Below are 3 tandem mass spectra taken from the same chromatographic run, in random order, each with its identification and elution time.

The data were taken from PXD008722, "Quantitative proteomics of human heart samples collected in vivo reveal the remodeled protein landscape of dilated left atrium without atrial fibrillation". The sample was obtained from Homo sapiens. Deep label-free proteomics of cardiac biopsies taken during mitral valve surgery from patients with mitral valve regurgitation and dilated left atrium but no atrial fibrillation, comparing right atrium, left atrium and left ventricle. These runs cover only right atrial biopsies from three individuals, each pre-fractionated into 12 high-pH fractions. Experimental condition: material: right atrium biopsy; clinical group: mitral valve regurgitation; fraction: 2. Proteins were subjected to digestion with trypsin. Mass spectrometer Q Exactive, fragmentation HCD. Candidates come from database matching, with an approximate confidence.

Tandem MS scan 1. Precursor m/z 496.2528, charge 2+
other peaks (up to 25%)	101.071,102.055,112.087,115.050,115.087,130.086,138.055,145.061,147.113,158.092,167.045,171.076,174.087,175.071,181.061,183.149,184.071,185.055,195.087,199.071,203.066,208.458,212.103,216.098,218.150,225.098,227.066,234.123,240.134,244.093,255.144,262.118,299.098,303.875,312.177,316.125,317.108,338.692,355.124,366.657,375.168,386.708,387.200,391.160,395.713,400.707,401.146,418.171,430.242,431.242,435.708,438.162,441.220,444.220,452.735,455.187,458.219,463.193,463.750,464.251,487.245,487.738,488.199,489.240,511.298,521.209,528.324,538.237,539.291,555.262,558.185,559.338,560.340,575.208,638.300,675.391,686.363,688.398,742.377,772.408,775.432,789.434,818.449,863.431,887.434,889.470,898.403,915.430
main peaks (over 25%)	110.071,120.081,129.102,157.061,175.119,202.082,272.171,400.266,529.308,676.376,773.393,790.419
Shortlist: {"SNNFQ[Deamidated]KPR": 0.99}
What each peak is: 175.119 is y1; 272.171 is y2; 400.266 is y3; 529.308 is y4; 676.376 is y5; 338.692 is y5++; 790.419 is y6; 395.713 is y6++; 452.735 is y7++; 202.082 is b2; 316.125 is b3; 463.193 is b4; 158.092 is y1-NH3; 255.144 is y2-NH3; 511.298 is y4-H2O; 773.393 is y6-NH3; 387.200 is y6-NH3++; 887.434 is y7-NH3; 444.220 is y7-NH3++; 184.071 is b2-H2O; 185.055 is b2-NH3; 299.098 is b3-NH3; 575.208 is b5-NH3; 174.087 is a2; 487.245 is precursor-H2O++; 487.738 is precursor-NH3++; 234.123 is int. NF-CO; 262.118 is int. NF; 391.160 is int. NFQ[Deamidated]; 112.087 is imm(R-NH3); 120.081 is imm(F)
Eluted at 7.9 min

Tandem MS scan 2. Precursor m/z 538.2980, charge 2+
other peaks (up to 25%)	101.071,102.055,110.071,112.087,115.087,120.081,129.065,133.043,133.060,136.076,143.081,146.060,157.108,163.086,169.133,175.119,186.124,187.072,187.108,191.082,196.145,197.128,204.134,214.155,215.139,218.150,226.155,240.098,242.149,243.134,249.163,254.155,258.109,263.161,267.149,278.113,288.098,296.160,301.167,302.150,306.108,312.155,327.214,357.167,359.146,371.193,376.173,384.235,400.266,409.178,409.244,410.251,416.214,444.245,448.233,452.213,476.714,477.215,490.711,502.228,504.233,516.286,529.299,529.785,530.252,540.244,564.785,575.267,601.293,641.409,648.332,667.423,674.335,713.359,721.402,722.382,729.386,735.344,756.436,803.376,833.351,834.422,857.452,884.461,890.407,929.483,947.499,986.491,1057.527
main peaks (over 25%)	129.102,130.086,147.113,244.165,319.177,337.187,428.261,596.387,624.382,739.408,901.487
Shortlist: {"RVATPVDW[Trp->Kynurenin]K": 0.90}
What each peak is: 147.113 is y1; 337.187 is y2; 452.213 is y3; 648.332 is y5; 327.214 is b3; 428.261 is b4; 263.161 is b5++; 624.382 is b6; 739.408 is b7; 929.483 is b8; 129.102 is y1-H2O; 130.086 is y1-NH3; 319.177 is y2-H2O; 410.251 is b4-H2O; 254.155 is b5-H2O++; 721.402 is b7-H2O; 722.382 is b7-NH3; 400.266 is a4; 596.387 is a6; 901.487 is a8; 529.785 is precursor-NH3++; 169.133 is int. PV-CO; 197.128 is int. PV; 278.113 is int. DW[Trp->Kynurenin]-CO; 306.108 is int. DW[Trp->Kynurenin]; 312.155 is int. PVD; 502.228 is int. PVDW[Trp->Kynurenin]; 112.087 is imm(R-NH3)
Eluted at 17.6 min

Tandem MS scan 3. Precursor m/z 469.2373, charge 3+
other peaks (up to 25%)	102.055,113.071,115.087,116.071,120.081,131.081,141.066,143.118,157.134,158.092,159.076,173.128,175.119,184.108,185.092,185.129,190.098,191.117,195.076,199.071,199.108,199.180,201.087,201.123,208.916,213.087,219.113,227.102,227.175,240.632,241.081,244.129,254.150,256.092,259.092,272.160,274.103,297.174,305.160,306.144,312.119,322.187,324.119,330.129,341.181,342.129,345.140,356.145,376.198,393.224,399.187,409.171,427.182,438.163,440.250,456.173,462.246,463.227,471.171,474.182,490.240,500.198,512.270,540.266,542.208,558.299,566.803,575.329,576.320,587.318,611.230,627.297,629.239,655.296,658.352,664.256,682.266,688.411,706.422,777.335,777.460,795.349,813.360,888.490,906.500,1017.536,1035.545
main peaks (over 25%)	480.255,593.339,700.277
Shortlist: {"GTDPEEAILSAFR": 0.99}
What each peak is: 175.119 is y1; 322.187 is y2; 393.224 is y3; 480.255 is y4; 240.632 is y4++; 593.339 is y5; 297.174 is y5++; 706.422 is y6; 777.460 is y7; 906.500 is y8; 1035.545 is y9; 566.803 is y10++; 159.076 is b2; 274.103 is b3; 500.198 is b5; 629.239 is b6; 700.277 is b7; 813.360 is b8; 158.092 is y1-NH3; 305.160 is y2-NH3; 376.198 is y3-NH3; 462.246 is y4-H2O; 575.329 is y5-H2O; 688.411 is y6-H2O; 888.490 is y8-H2O; 1017.536 is y9-H2O; 141.066 is b2-H2O; 256.092 is b3-H2O; 611.230 is b6-H2O; 682.266 is b7-H2O; 795.349 is b8-H2O; 131.081 is a2; 157.134 is int. AI-CO; 173.128 is int. LS-CO; 185.092 is int. DP-CO; 185.129 is int. AI; 191.117 is int. AF-CO; 199.108 is int. PE-CO; 199.180 is int. IL-CO; 201.087 is int. EA; 201.123 is int. LS; 213.087 is int. DP; 219.113 is int. AF; 227.102 is int. PE; 227.175 is int. IL; 241.081 is int. EE-H2O; 254.150 is int. LSA-H2O; 259.092 is int. EE; 272.160 is int. LSA; 306.144 is int. SAF; 312.119 is int. EEA-H2O; 324.119 is int. DPE-H2O; 330.129 is int. EEA; 342.129 is int. DPE; 356.145 is int. PEE; 427.182 is int. PEEA; 471.171 is int. DPEE; 540.266 is int. PEEAI; 102.055 is imm(E); 120.081 is imm(F)
Eluted at 55.4 min